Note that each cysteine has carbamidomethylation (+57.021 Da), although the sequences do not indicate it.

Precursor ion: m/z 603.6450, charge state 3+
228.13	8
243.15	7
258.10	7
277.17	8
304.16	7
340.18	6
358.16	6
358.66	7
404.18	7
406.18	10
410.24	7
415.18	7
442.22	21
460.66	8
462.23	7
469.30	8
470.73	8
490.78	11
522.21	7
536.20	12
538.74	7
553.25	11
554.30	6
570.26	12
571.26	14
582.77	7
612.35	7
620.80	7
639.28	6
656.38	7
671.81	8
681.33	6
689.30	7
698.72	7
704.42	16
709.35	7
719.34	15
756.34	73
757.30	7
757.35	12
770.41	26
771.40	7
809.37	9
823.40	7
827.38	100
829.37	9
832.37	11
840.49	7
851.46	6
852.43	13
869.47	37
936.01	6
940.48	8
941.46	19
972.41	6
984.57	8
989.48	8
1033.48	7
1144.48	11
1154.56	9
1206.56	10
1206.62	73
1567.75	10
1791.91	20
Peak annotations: 304.16 y2+ +ER, 570.26 y4+ +EH, 756.34 y5+ +W, 827.38 y6+ +A, 940.48 y7+ +L, 470.73 y7++, 1154.56 y9+ +DV, 1567.75 y13+, 770.41 b7+, 869.47 b8+ +V, 809.37 y6-H2O+, 851.46 b8-H2O+, 852.43 b8-NH3+
Candidate peptides:
  KINLADDVLAWEHER (confidence 0.99)
Modifications: none
Molecular formula: C80H125N23O25
Calculated monoisotopic mass: 1807.9217 Da
Explained intensity: 38%
Protein: BOS complex subunit NCLN (Ncln, Q8VCM8)
Measured neutral mass: 1807.913 Da
Order taken from the database: K1-I2, N3-D6, E12-H13, E14-R15

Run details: The origin of the sample is Mus musculus. Proteins were cut into peptides with trypsin. The peptides were measured on timsTOF Pro. The software merged each recognised isotope cluster into one peak at charge 1.